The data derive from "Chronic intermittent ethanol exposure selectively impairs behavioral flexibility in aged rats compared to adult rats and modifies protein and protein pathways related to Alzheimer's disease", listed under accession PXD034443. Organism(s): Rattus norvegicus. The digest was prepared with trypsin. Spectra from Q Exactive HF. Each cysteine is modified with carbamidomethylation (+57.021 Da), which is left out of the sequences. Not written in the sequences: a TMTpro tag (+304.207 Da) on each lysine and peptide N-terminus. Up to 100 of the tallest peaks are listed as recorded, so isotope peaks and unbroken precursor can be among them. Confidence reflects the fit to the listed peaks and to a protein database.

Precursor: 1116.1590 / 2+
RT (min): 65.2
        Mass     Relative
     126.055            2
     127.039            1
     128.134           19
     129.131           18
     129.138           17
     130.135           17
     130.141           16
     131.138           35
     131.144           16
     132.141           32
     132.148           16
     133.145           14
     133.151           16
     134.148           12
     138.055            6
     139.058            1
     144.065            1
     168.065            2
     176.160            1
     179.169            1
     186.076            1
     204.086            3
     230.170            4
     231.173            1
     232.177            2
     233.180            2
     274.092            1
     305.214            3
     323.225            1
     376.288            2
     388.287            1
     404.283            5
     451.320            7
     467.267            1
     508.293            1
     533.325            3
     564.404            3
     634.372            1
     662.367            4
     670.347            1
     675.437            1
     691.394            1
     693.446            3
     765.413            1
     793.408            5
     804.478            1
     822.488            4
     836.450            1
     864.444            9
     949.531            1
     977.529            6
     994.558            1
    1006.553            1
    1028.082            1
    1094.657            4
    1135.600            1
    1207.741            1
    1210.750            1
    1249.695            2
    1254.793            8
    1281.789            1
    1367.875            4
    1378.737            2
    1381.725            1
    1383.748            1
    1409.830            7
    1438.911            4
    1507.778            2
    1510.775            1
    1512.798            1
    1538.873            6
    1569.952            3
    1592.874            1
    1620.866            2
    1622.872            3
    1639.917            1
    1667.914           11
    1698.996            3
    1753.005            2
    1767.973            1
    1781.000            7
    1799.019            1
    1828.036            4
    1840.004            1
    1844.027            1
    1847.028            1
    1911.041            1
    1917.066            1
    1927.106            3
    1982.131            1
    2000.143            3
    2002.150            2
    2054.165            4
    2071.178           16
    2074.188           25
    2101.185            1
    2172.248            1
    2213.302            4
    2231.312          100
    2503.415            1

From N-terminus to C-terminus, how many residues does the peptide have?
Number of residues: 11.

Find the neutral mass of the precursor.
In daltons, 2230.303, from (m/z − 1.00728) × 2.

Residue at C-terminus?
K = lysine.

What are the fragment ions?
451.320,y1 +K
564.404,y2 +I
693.446,y3 +E
822.488,y4 +E
1254.793,y5 +K
1367.875,y6 +I
1438.911,y7 +A
1569.952,y8 +M
1698.996,y9 +E
1828.036,y10 +E
404.283,b1 +V
533.325,b2 +E
662.367,b3 +E
793.408,b4 +M
864.444,b5 +A
977.529,b6 +I
1409.830,b7 +K
1538.873,b8 +E
1667.914,b9 +E
1781.000,b10 +I
675.437,y3-H2O
804.478,y4-H2O
376.288,a1
634.372,a3
765.413,a4
836.450,a5
949.531,a6
1639.917,a9
1753.005,a10
2231.312,prec
691.394,KEE internal
305.214,whole tag
128.134,tag reporter
129.131,tag reporter
129.138,tag reporter
130.135,tag reporter
130.141,tag reporter
131.138,tag reporter
131.144,tag reporter
132.141,tag reporter
132.148,tag reporter
133.145,tag reporter
133.151,tag reporter
134.148,tag reporter

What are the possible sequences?
VEEMAIKEEIK - 99%

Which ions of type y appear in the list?
y1, y2, y3, y4, y5, y6, y7, y8, y9 and y10.

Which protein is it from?
Neurofilament medium polypeptide (Nefm, P12839), residues 585 to 595.